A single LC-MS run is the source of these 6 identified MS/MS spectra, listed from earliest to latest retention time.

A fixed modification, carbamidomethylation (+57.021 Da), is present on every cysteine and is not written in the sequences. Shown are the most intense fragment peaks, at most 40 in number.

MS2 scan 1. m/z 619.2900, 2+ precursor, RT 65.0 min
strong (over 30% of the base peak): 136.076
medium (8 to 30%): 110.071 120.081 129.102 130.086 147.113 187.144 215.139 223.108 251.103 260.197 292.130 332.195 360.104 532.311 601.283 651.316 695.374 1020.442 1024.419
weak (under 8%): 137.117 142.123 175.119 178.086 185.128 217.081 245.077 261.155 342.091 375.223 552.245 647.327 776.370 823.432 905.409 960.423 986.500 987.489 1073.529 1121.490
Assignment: YSYQYTVANK with an M+1 precursor
Posterior probability: 85%
Lower-ranked matches: other, probability 15%
Protein: Endoplasmic reticulum-Golgi intermediate compartment protein 1 (ERGIC1, Q969X5) | Measured neutral mass: 1236.565 Da (M+1 peak) | Order taken from the database: T6-V7
Annotation:
147.113  y1+
261.155  y2+
332.195  y3+
532.311  y5+
695.374  y6+
823.432  y7+
986.500  y8+
1073.529  y9+
251.103  b2+
905.409  b7+
129.102  y1-H2O+
130.086  y1-NH3+
223.108  a2+
292.130  int. YQ
136.076  immonium Y

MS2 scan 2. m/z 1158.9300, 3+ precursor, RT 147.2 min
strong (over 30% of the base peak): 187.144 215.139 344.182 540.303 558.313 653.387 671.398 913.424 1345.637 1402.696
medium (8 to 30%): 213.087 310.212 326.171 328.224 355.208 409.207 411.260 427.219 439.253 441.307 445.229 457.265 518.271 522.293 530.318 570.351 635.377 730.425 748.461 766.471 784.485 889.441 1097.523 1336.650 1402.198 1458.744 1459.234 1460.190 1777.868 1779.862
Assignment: TLETLLLPTANISDVDPAHAQHYQDVLYHAK with an M+1 precursor
Posterior probability: 90%
Protein: Ras GTPase-activating-like protein IQGAP2 (IQGAP2, Q13576) | Measured neutral mass: 3473.768 Da (M+1 peak) | Order taken from the database: T1-L2, P8-I12, S13-D16, P17-D25, V26-L27, H29-K31
Annotation:
355.208  y3+
518.271  y4+
730.425  y6+
1777.868  y15+
889.441  y15++
1097.523  y19++
1345.637  y24++
1402.198  y25++
1458.744  y26++
215.139  b2+
344.182  b3+
445.229  b4+
558.313  b5+
671.398  b6+
784.485  b7+
1336.650  y24-H2O++
326.171  b3-H2O+
427.219  b4-H2O+
540.303  b5-H2O+
653.387  b6-H2O+
766.471  b7-H2O+
187.144  a2+
530.318  a5+
213.087  int. DP
310.212  int. TLL-H2O
328.224  int. TLL
441.307  int. TLLL
457.265  int. LETL
1402.696  y25++ isotope
1459.234  y26++ isotope

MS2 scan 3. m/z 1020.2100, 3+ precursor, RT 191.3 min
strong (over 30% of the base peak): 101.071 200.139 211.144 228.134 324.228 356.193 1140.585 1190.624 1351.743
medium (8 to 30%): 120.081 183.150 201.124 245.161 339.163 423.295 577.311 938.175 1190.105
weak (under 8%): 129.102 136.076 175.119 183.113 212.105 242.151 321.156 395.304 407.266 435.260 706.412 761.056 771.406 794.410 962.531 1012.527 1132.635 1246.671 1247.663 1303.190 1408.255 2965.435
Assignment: NIQPIIVPGMLEYESLQGISGLKPTGFR with an M+1 precursor
Posterior probability: 90%
Protein: Unconventional myosin-Vc (MYO5C, Q9NQX4) | Measured neutral mass: 3057.608 Da (M+1 peak) | Order taken from the database: N1-I2, P8-Q17, G18-I19, S20-K23, P24-F27
Annotation:
175.119  y1+
577.311  y5+
962.531  y9+
1132.635  y11+
1140.585  y21++
1190.105  y22++
1246.671  y23++
1303.190  y24++
1351.743  y25++
228.134  b2+
356.193  b3+
339.163  b3-NH3+
200.139  a2+
183.113  int. SL-H2O
183.150  int. PI-CO
201.124  int. SL
211.144  int. PI
242.151  int. IQ
324.228  int. PII
423.295  int. PIIV
101.071  immonium Q
120.081  immonium F
136.076  immonium Y

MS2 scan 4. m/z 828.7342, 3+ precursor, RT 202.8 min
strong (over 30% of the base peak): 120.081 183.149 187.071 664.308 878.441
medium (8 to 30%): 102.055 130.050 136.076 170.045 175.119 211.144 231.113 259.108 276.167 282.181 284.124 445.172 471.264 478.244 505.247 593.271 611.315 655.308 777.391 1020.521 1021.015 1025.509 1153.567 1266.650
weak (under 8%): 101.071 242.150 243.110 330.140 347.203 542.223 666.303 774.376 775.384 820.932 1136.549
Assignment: [Gln->pyro-Glu]-QFGEPLASNQYLQFTLADMATR
Posterior probability: 99%
Precursor error: +0.7 ppm | Protein: Isobutyryl-CoA dehydrogenase, mitochondrial (ACAD8, Q9UKU7) | Measured neutral mass: 2483.181 Da | Order taken from the database: Q1-F2, G3-E4, A7-Y11
Annotation:
175.119  y1+
276.167  y2+
347.203  y3+
478.244  y4+
593.271  y5+
664.308  y6+
777.391  y7+
878.441  y8+
1025.509  y9+
1153.567  y10+
1266.650  y11+
1020.521  y18++
259.108  b2+
445.172  b4+
542.223  b5+
655.308  b6+
1136.549  y10-NH3+
231.113  a2+
183.149  int. PL-CO
187.071  int. GE
211.144  int. PL
242.150  int. LQ
243.110  int. NQ
282.181  int. PLA
284.124  int. GEP
330.140  int. SNQ
611.315  int. PLASNQ
101.071  immonium Q
102.055  immonium E
120.081  immonium F
136.076  immonium Y
1021.015  y18++ isotope

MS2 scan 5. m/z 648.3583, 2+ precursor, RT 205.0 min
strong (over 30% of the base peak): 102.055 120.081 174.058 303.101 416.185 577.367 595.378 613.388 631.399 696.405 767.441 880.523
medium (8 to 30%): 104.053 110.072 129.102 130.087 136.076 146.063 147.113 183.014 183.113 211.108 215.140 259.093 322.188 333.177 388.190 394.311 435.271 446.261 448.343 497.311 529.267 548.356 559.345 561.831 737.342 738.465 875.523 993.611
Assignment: [Acetyl]-MELLAHLLGEK
Posterior probability: 99%
Precursor error: +5.0 ppm | Protein: Glutathione S-transferase kappa 1 (GSTK1, Q9Y2Q3) | Measured neutral mass: 1294.702 Da | Order taken from the database: G9-E10
Annotation:
147.113  y1+
333.177  y3+
446.261  y4+
559.345  y5+
696.405  y6+
767.441  y7+
880.523  y8+
993.611  y9+
497.311  y9++
561.831  y10++
174.058  b1+
303.101  b2+
416.185  b3+
529.267  b4+
129.102  y1-H2O+
130.087  y1-NH3+
146.063  a1+
388.190  a3+
322.188  int. LAH
435.271  int. LLAH
102.055  immonium E
104.053  immonium M
110.072  immonium H

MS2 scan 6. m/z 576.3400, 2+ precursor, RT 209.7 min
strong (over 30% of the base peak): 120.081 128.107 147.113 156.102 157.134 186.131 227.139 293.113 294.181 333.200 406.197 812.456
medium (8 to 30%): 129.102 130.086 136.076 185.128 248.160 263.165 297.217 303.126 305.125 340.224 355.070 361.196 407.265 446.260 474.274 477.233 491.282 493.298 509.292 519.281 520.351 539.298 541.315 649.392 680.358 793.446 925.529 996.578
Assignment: [Acetyl]-IAIYELLFK
Posterior probability: 99%
Precursor error: +1.4 ppm | Protein: Small ribosomal subunit protein eS10 (RPS10, P46783) | Measured neutral mass: 1150.665 Da | Order taken from the database: none
Annotation:
147.113  y1+
294.181  y2+
407.265  y3+
520.351  y4+
649.392  y5+
812.456  y6+
996.578  y8+
156.102  b1+
227.139  b2+
340.224  b3+
129.102  y1-H2O+
130.086  y1-NH3+
128.107  a1+
157.134  int. AI-CO
185.128  int. AI
293.113  int. YE
406.197  int. IYE
477.233  int. AIYE
519.281  int. IYEL
120.081  immonium F
136.076  immonium Y

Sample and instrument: This sample is of Homo sapiens origin. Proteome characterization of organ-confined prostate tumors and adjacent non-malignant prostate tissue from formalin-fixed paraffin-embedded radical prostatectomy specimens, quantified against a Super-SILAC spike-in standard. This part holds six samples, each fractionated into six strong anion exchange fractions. Sample details: material: prostate tissue, FFPE radical prostatectomy; method: Super-SILAC spike-in standard, Q Exactive; extract: whole cell protein extract, FASP digest, SAX fractionation. Peptides were generated by digestion with trypsin. The experiment used HCD for fragmentation.